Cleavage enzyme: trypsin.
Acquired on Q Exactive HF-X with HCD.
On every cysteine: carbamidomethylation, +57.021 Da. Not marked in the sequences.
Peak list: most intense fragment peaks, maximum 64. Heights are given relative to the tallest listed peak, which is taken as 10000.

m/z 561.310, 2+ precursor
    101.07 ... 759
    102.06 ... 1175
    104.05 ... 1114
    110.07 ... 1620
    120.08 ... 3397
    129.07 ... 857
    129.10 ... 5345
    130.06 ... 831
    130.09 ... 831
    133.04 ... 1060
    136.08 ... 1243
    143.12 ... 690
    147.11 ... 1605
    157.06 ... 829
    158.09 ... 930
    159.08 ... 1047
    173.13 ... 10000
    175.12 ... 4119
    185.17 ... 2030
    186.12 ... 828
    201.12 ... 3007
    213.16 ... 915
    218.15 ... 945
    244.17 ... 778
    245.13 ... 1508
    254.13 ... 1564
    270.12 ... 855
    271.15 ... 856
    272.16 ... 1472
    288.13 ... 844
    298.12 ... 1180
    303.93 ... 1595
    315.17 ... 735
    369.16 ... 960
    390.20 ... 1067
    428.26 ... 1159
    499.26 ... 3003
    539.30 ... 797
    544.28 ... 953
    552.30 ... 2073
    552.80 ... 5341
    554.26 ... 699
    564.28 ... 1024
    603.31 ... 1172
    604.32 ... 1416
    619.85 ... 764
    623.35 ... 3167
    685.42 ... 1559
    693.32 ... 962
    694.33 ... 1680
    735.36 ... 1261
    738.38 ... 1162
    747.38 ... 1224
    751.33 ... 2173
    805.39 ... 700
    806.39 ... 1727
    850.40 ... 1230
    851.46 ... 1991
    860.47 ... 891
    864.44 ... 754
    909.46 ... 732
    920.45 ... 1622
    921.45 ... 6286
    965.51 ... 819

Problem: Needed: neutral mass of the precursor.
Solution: First m/z − 1.00728, then × 2: 1120.605 Da.

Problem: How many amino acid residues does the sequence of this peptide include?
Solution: Length: 9 residues.

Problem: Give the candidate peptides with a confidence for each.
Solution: NRLDTFLSR
Posterior probability: 99%

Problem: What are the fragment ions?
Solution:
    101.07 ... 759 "unassigned"
    102.06 ... 1175 "unassigned"
    104.05 ... 1114 "unassigned"
    110.07 ... 1620 "unassigned"
    120.08 ... 3397 "imm(F)"
    129.07 ... 857 "unassigned"
    129.10 ... 5345 "unassigned"
    130.06 ... 831 "unassigned"
    130.09 ... 831 "unassigned"
    133.04 ... 1060 "unassigned"
    136.08 ... 1243 "unassigned"
    143.12 ... 690 "unassigned"
    147.11 ... 1605 "unassigned"
    157.06 ... 829 "unassigned"
    158.09 ... 930 "y1-NH3"
    159.08 ... 1047 "unassigned"
    173.13 ... 10000 "unassigned"
    175.12 ... 4119 "y1"
    185.17 ... 2030 "unassigned"
    186.12 ... 828 "unassigned"
    201.12 ... 3007 "unassigned"
    213.16 ... 915 "unassigned"
    218.15 ... 945 "unassigned"
    244.17 ... 778 "unassigned"
    245.13 ... 1508 "y2-NH3"
    254.13 ... 1564 "b2-NH3"
    270.12 ... 855 "unassigned"
    271.15 ... 856 "b2"
    272.16 ... 1472 "unassigned"
    288.13 ... 844 "unassigned"
    298.12 ... 1180 "unassigned"
    303.93 ... 1595 "unassigned"
    315.17 ... 735 "unassigned"
    369.16 ... 960 "unassigned"
    390.20 ... 1067 "unassigned"
    428.26 ... 1159 "unassigned"
    499.26 ... 3003 "b4"
    539.30 ... 797 "unassigned"
    544.28 ... 953 "unassigned"
    552.30 ... 2073 "precursor-H2O(2+)"
    552.80 ... 5341 "precursor-NH3(2+)"
    554.26 ... 699 "unassigned"
    564.28 ... 1024 "unassigned"
    603.31 ... 1172 "unassigned"
    604.32 ... 1416 "unassigned"
    619.85 ... 764 "unassigned"
    623.35 ... 3167 "y5"
    685.42 ... 1559 "unassigned"
    693.32 ... 962 "unassigned"
    694.33 ... 1680 "unassigned"
    735.36 ... 1261 "unassigned"
    738.38 ... 1162 "y6"
    747.38 ... 1224 "b6"
    751.33 ... 2173 "unassigned"
    805.39 ... 700 "unassigned"
    806.39 ... 1727 "unassigned"
    850.40 ... 1230 "unassigned"
    851.46 ... 1991 "y7"
    860.47 ... 891 "b7"
    864.44 ... 754 "unassigned"
    909.46 ... 732 "unassigned"
    920.45 ... 1622 "unassigned"
    921.45 ... 6286 "unassigned"
    965.51 ... 819 "unassigned"

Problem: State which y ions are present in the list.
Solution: y1, y5, y6 and y7.

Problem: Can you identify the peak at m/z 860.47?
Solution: At m/z 860.47: b7, corresponding to the first 7 residues (NRLDTFL), charge 1+.

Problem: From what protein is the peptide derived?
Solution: Inositol polyphosphate 1-phosphatase (Inpp1, P49442), residues 376 to 384.

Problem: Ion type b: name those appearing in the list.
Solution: b2, b4, b6 and b7.